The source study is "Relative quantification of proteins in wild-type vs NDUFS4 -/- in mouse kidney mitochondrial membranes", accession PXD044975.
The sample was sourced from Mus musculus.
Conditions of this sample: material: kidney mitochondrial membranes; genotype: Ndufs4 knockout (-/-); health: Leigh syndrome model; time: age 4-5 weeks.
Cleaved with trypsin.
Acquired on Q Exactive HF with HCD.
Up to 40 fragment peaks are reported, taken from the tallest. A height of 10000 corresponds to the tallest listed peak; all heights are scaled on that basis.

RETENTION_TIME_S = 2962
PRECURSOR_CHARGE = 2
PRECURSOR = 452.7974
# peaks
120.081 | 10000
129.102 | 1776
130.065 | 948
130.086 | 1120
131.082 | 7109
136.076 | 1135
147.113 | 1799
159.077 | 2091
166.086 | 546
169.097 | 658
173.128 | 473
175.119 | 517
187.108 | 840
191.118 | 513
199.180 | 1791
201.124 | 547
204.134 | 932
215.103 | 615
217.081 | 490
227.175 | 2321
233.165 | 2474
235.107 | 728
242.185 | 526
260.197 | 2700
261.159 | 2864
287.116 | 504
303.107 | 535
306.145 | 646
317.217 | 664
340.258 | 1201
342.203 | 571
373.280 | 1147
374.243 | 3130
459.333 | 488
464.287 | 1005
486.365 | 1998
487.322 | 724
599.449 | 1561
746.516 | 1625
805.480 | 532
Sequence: SAFLLILK
P(correct): 0.99
Elemental formula: C45H77N9O10
Monoisotopic mass: 903.5793 Da
Error: +1.0 ppm
Matched intensity: 77%
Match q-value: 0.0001
Observed mass: 903.580 Da
Order not shown by the fragments: S1-A2
Peak annotations: {"147.113": "y1", "260.197": "y2", "373.280": "y3", "486.365": "y4", "599.449": "y5", "746.516": "y6", "159.077": "b2", "306.145": "b3", "129.102": "y1-H2O", "130.086": "y1-NH3", "242.185": "y2-H2O", "131.082": "a2", "199.180": "int. LL-CO", "227.175": "int. LL", "233.165": "int. FL-CO", "261.159": "int. FL", "340.258": "int. LLI", "374.243": "int. FLL", "120.081": "imm(F)"}